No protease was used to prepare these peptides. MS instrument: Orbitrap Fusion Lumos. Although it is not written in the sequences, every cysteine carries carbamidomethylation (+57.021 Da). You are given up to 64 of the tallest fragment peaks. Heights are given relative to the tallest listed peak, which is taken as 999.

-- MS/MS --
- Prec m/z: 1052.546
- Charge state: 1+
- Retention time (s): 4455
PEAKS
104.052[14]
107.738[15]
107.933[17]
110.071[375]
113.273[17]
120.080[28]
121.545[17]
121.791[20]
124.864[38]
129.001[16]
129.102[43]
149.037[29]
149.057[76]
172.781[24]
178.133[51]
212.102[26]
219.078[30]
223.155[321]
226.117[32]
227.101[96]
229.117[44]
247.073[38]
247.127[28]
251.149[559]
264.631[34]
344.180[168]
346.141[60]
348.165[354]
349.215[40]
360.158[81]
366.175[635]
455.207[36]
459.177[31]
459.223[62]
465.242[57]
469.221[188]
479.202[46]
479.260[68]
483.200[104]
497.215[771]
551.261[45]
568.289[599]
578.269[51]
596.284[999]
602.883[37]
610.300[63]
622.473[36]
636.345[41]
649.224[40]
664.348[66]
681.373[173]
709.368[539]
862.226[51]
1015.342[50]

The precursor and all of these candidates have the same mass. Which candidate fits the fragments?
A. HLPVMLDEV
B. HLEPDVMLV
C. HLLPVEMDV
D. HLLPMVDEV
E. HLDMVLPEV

Answer: E, HLDMVLPEV. Matched ions (b and y): 2 for A, 1 for B, 1 for C, 2 for D and 7 for E.

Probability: 0.99
Peak identities: Imm-M 104.052, Imm-H 110.071, internal-DM-CO 219.078, a2 223.155, internal-PE 227.101, y2-H2O 229.117, internal-DM 247.073, y2 247.127, b2 251.149, y3 344.180, internal-DMV 346.141, internal-LDM 360.158, b3 366.175, internal-LDMV 459.223, a4 469.221, b4-H2O 479.202, b4 497.215, a5 568.289, b5-H2O 578.269, b5 596.284, a6 681.373, b6 709.368